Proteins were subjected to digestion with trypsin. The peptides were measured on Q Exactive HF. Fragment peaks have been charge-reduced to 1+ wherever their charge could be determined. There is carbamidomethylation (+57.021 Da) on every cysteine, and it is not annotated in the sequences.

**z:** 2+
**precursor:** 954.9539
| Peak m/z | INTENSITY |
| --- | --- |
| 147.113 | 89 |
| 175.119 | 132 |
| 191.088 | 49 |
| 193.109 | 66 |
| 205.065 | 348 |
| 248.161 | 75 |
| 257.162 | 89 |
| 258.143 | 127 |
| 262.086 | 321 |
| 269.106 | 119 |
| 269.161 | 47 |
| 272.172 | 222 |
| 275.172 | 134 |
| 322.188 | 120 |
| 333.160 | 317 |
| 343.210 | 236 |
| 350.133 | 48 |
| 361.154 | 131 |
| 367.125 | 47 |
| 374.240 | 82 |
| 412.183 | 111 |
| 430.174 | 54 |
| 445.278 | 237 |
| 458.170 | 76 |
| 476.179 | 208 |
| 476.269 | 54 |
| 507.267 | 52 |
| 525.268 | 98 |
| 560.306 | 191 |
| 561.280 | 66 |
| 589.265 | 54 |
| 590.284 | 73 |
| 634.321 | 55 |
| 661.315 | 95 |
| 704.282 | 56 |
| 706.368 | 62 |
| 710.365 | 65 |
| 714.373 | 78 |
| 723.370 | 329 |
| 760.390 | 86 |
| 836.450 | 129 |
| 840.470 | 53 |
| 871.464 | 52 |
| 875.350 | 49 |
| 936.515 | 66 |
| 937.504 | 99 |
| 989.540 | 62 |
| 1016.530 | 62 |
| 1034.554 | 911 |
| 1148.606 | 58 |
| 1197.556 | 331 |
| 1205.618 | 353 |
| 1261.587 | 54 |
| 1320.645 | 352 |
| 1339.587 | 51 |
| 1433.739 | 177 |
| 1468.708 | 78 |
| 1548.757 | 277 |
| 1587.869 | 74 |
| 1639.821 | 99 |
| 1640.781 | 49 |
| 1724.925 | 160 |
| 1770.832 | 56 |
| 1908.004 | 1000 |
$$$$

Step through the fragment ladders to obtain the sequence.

Taking the precursor at m/z 954.9539 with its charge of 2+, we get a neutral mass of 1907.893 Da.

The y series goes from the C-terminus, and its starting value is water plus a proton (19.018):
y1 147.113: +128.095 = K
y2 275.172: +128.059 = Q
y3 374.240: +99.068 = V
y4 445.278: +71.038 = A
y5 560.306: +115.028 = D
y6 723.370: +163.064 = Y
y7 836.450: +113.080 = L/I
y8 937.504: +101.054 = T
y9 1034.554: +97.050 = P
y10 1148.606: +114.052 = N
y11 1205.618: +57.012 = G
y12 1320.645: +115.027 = D
y13 1433.739: +113.094 = L/I
y14 1548.757: +115.018 = D
Taking the last y ion from MH+ leaves 360.14 = an unresolved gap

Take a proton (1.007) as the start and read the b series from the N-terminus:
b2 205.065: +204.058 = a gap that fits G + M(+15.99) (order open)
b3 262.086: +57.021 = G
b4 361.154: +99.068 = V
b5 476.179: +115.025 = D
b6 589.265: +113.086 = L/I
b 875.350: +286.085 = an unresolved gap

That gives <204.058>GVDLDGNPTLYDAVQK; these steps do not settle the rest. I and L are not distinguished.

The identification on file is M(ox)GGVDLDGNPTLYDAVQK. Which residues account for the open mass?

Gap 204.058 -> M(ox)G (204.057)
Total: 1907.893 Da calculated, 1907.893 Da from the precursor.

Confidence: 99%
Labelled peaks: [(147.113, "y1"), (205.065, "b2"), (257.162, "y2-H2O"), (258.143, "y2-NH3"), (262.086, "b3"), (275.172, "y2"), (333.160, "a4"), (350.133, "internal-YDA"), (361.154, "b4"), (374.240, "y3"), (412.183, "b5-CH4SO"), (445.278, "y4"), (458.170, "b5-H2O"), (476.179, "b5"), (525.268, "b6-CH4SO"), (560.306, "y5"), (589.265, "b6"), (590.284, "internal-PTLYD"), (723.370, "y6"), (836.450, "y7"), (875.350, "b9"), (937.504, "y8"), (1034.554, "y9"), (1148.606, "y10"), (1205.618, "y11"), (1320.645, "y12"), (1433.739, "y13"), (1548.757, "y14")]